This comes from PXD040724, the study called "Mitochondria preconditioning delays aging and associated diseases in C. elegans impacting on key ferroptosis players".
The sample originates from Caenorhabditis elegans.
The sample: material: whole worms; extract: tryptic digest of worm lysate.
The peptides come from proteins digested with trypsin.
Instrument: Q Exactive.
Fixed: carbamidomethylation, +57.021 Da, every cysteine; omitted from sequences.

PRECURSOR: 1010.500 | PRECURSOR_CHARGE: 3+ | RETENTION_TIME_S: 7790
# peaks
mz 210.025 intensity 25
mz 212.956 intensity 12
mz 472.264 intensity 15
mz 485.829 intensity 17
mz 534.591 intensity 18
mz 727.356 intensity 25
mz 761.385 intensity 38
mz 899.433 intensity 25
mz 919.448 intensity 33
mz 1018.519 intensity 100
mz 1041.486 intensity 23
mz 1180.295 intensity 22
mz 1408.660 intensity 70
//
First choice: GAHAMSSVNSVIWLNETTIVSAGQDSNIK [60%]
Assignments:
mz,ion
727.356,b14²⁺
761.385,y7
899.433,b17²⁺
919.448,y9
1018.519,y10
1041.486,b11